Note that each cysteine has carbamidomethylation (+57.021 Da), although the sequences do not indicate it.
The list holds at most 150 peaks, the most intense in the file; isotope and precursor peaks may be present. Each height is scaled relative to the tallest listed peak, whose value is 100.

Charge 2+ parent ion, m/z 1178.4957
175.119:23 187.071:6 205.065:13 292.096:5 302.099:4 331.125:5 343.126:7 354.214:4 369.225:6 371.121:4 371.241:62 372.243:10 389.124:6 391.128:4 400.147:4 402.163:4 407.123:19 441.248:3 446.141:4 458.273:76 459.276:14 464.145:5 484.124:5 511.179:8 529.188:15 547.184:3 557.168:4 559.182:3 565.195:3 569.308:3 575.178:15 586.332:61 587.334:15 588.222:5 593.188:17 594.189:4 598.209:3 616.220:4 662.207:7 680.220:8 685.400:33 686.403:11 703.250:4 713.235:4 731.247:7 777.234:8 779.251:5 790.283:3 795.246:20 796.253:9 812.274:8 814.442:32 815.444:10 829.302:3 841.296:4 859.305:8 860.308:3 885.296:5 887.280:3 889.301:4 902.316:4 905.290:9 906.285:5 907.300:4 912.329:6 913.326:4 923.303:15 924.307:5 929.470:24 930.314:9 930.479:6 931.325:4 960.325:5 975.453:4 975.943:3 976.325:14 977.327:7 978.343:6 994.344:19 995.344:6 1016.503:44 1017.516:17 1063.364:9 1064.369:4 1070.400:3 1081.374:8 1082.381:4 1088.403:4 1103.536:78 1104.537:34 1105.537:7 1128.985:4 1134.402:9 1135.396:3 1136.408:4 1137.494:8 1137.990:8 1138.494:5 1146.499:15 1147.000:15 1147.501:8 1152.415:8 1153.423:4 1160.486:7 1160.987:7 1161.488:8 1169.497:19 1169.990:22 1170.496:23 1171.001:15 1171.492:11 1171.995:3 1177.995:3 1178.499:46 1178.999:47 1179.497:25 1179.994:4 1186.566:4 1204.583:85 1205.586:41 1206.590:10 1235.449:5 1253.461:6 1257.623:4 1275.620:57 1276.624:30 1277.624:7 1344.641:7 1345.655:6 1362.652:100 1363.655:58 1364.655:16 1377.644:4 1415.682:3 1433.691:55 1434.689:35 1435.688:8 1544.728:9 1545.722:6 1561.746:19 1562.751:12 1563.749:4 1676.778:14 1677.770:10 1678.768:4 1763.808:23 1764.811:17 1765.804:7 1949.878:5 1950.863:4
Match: M[Oxidation]GSDGESDQASATSSDEVQSPVR
How sure: 99%
Could also be: n/a
Molecular formula: C90H146N28O44S
Calculated monoisotopic mass: 2354.9768 Da
Precursor mass error: +0.0 ppm
Matched intensity: 88%
From protein: Cyclin-dependent kinase 16 (CDK16, Q00536)
Protein positions: 76-98
Taxon: Homo sapiens
Fragment annotation: y1+ at 175.119; y3+ at 371.241; y4+ at 458.273; y5+ at 586.332; y6+ at 685.400; y7+ at 814.442; y8+ at 929.470; y9+ at 1016.503; y10+ at 1103.536; y11+ at 1204.583; y12+ at 1275.620; y13+ at 1362.652; y14+ at 1433.691; y15+ at 1561.746; y16+ at 1676.778; y17+ at 1763.808; y19+ at 1949.878; b2+ at 205.065; b3+ at 292.096; b4+ at 407.123; b5+ at 464.145; b6+ at 593.188; b7+ at 680.220; b8+ at 795.246; b9+ at 923.303; b10+ at 994.344; b11+ at 1081.374; b12+ at 1152.415; b13+ at 1253.461; y3-NH3+ at 354.214; y4-NH3+ at 441.248; y5-NH3+ at 569.308; y11-H2O+ at 1186.566; y13-H2O+ at 1344.641; y14-H2O+ at 1415.682; y15-NH3+ at 1544.728; b4-CH4SO+ at 343.126; b5-CH4SO+ at 400.147; b6-CH4SO+ at 529.188; b6-H2O+ at 575.178; b7-CH4SO+ at 616.220; b7-H2O+ at 662.207; b8-CH4SO+ at 731.247; b8-H2O+ at 777.234; b9-CH4SO+ at 859.305; b9-H2O+ at 905.290; b10-H2O+ at 976.325; b11-H2O+ at 1063.364; b12-H2O+ at 1134.402; b13-H2O+ at 1235.449; a6+ at 565.195; precursor-CH4SO++ at 1146.499; precursor-H2O++ at 1169.497; precursor++ at 1178.499; internal GE at 187.071; internal DGE at 302.099; internal SDQ at 331.125; internal SDQA at 402.163; y3+ iso1 at 372.243; y4+ iso1 at 459.276; y5+ iso1 at 587.334; b6+ iso1 at 594.189; y6+ iso1 at 686.403; b8+ iso1 at 796.253; y7+ iso1 at 815.444; b9-CH4SO+ iso1 at 860.308; b9-H2O+ iso1 at 906.285; b9+ iso1 at 924.307; y8+ iso1 at 930.479; b10-H2O+ iso1 at 977.327; b10+ iso1 at 995.344; b11-H2O+ iso1 at 1064.369; b11+ iso1 at 1082.381; y10+ iso1 at 1104.537; y10+ iso2 at 1105.537; b12-H2O+ iso1 at 1135.396; b12-H2O+ iso2 at 1136.408; precursor-CH4SO++ iso1 at 1147.000; precursor-CH4SO++ iso2 at 1147.501; b12+ iso1 at 1153.423; precursor-H2O++ iso1 at 1169.990; precursor-H2O++ iso2 at 1170.496; precursor-H2O++ iso3 at 1171.001; precursor++ iso1 at 1178.999; precursor++ iso2 at 1179.497; precursor++ iso3 at 1179.994; y11+ iso1 at 1205.586; y11+ iso2 at 1206.590; y12+ iso1 at 1276.624; y12+ iso2 at 1277.624; y13-H2O+ iso1 at 1345.655; y13+ iso1 at 1363.655; y13+ iso2 at 1364.655; y14+ iso1 at 1434.689; y14+ iso2 at 1435.688; y15-NH3+ iso1 at 1545.722; y15+ iso1 at 1562.751; y15+ iso2 at 1563.749; y16+ iso1 at 1677.770; y16+ iso2 at 1678.768; y17+ iso1 at 1764.811; y17+ iso2 at 1765.804

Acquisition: Species sampled: Homo sapiens. The proteins underwent trypsin digestion. The fragments were produced by HCD.